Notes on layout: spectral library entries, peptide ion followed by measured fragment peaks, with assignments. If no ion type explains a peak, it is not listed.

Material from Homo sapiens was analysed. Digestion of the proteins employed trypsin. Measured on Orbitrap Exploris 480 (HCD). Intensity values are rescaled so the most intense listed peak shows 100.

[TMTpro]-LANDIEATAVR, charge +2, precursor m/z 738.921
112.087/6 <imm(R-NH3)>
143.118/3 <int AV-CO>
155.081/3 <int AT-H2O>
157.108/2 <y1-H2O>
158.092/12 <y1-NH3>
171.113/3 <int AV>
173.092/5 <int AT>
175.119/76 <y1>
230.077/4 <int ND>
243.134/3 <int IE>
257.161/11 <y2-NH3>
272.160/3 <int TAV>
274.187/5 <y2>
301.114/9 <int AND>
305.214/21 <intact tag>
328.198/6 <y3-NH3>
343.162/3 <int NDI>
345.224/8 <y3>
390.303/19 <a1>
414.198/5 <int ANDI>
418.298/33 <b1>
446.271/9 <y4>
472.204/3 <int NDIE>
489.335/14 <b2>
517.309/51 <y5>
603.379/7 <b3>
646.352/9 <y6>
718.405/61 <b4>
729.914/4 <parent-H2O 2+>
730.410/5 <parent-NH3 2+>
741.425/3 <y7-H2O>
759.435/100 <y7>
831.490/17 <b5>
857.435/6 <y8-NH3>
874.463/10 <y8>
960.534/16 <b6>
971.478/7 <y9-NH3>
988.507/11 <y9>
1031.575/5 <b7>
1059.543/32 <y10>
1114.606/3 <b8-H2O>
1132.619/4 <b8>
1203.652/4 <b9>
P(correct): 0.99

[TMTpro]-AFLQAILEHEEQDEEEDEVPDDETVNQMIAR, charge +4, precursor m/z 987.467
110.071/20 <imm(H)>
120.081/15 <imm(F)>
175.119/23 <y1>
185.092/14 <int PD-CO>
201.123/6 <int TV>
213.087/17 <int PD>
217.082/8 <int DE-CO>
227.066/12 <int DE-H2O>
229.118/5 <int EV>
241.082/12 <int EE-H2O>
244.093/10 <int QD>
245.077/27 <int DE>
246.156/15 <y2>
259.093/7 <int EE>
267.109/5 <int EH>
305.214/15 <intact tag>
328.114/22 <int PDD>
356.109/15 <int DEE-H2O>
359.242/5 <y3>
374.119/8 <int DEE>
376.252/15 <b1>
457.157/11 <int PDDE>
490.280/9 <y4>
523.320/18 <b2>
558.205/7 <int PDDET>
618.340/10 <y5>
636.404/18 <b3>
664.389/10 <b9 2+>
694.827/13 <y12 2+>
728.910/23 <b10 2+>
732.382/33 <y6>
764.463/19 <b4>
793.430/24 <b11 2+>
831.451/17 <y7>
835.500/36 <b5>
857.460/21 <b12 2+>
906.467/6 <b13-NH3 2+>
914.974/44 <b13 2+>
932.497/22 <y8>
948.585/25 <b6>
970.986/6 <b14-NH3 2+>
979.496/25 <b14 2+>
1044.016/17 <b15 2+>
1061.543/18 <y9>
1061.669/15 <b7>
1108.538/8 <b16 2+>
1166.051/20 <b17 2+>
1176.568/22 <y10>
1190.711/22 <b8>
1230.573/13 <b18 2+>
1291.595/16 <y11>
1388.648/100 <y12>
P(correct): 0.99

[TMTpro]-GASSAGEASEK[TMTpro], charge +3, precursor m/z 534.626
159.076/1 <int AS>
187.071/3 <int GE>
305.214/10 <intact tag>
362.236/3 <b1>
405.278/16 <a2>
433.273/100 <b2>
451.320/8 <y1>
520.305/2 <b3>
562.354/1 <y2-H2O>
580.363/2 <y2>
589.327/3 <b4-H2O>
607.337/3 <b4>
667.394/3 <y3>
678.376/2 <b5>
735.395/4 <b6>
850.451/4 <y5-NH3>
864.446/1 <b7>
P(correct): 0.99

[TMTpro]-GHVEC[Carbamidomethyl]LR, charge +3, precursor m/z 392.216
110.071/100 <imm(H)>
112.087/4 <imm(R-NH3)>
158.092/7 <y1-NH3>
175.119/24 <y1>
201.124/3 <int VE-CO>
209.140/4 <int HV-CO>
229.118/2 <int VE>
237.135/2 <int HV>
246.127/7 <int C[Carbamidomethyl]L-CO>
250.151/16 <b2 2+>
262.086/1 <int EC[Carbamidomethyl]-CO>
271.177/7 <y2-NH3>
272.070/5 <int EC[Carbamidomethyl]-H2O>
274.122/2 <int C[Carbamidomethyl]L>
288.203/5 <y2>
290.081/5 <int EC[Carbamidomethyl]>
299.685/3 <b3 2+>
305.215/6 <intact tag>
334.241/6 <a1>
362.236/55 <b1>
364.207/3 <b4 2+>
389.149/3 <int VEC[Carbamidomethyl]>
407.206/5 <y6 2+>
431.207/6 <y3-NH3>
448.234/16 <y3>
471.300/15 <a2>
499.295/27 <b2>
559.266/7 <y4-H2O>
560.244/2 <y4-NH3>
577.277/41 <y4>
676.345/26 <y5>
813.404/3 <y6>
P(correct): 0.99